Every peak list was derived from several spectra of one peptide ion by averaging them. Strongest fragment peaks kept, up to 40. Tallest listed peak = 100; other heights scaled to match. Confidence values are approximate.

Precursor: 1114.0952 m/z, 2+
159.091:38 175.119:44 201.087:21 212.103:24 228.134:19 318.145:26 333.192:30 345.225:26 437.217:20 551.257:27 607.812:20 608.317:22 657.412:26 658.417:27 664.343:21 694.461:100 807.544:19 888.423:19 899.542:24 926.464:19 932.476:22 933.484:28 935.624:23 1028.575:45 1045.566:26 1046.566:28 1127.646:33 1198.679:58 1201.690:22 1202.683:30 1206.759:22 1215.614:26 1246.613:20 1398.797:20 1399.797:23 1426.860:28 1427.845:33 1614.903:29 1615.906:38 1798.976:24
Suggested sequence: F[+0.9840]TSYIGMGYTAVQLPPVILR
Chance of being right: 90%
Molecular formula: C105H163N23O28S
Monoisotopic mass: 2226.1759 Da
Explained intensity: 22%
Bonds covered: 5 of 19
What each peak is:
159.091 38 ?
175.119 44 y1+
201.087 21 ?
212.103 24 ?
228.134 19 ?
318.145 26 ?
333.192 30 ?
345.225 26 ?
437.217 20 ?
551.257 27 ?
607.812 20 ?
608.317 22 ?
657.412 26 ?
658.417 27 ?
664.343 21 ?
694.461 100 y6+
807.544 19 y7+
888.423 19 ?
899.542 24 ?
926.464 19 ?
932.476 22 ?
933.484 28 ?
935.624 23 ?
1028.575 45 ?
1045.566 26 ?
1046.566 28 ?
1127.646 33 ?
1198.679 58 ?
1201.690 22 ?
1202.683 30 ?
1206.759 22 y11+
1215.614 26 ?
1246.613 20 ?
1398.797 20 ?
1399.797 23 ?
1426.860 28 ?
1427.845 33 ?
1614.903 29 y15+
1615.906 38 y15+ iso1
1798.976 24 ?

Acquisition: Sampled organism(s): Escherichia coli. For these spectra the fragmentation method was HCD.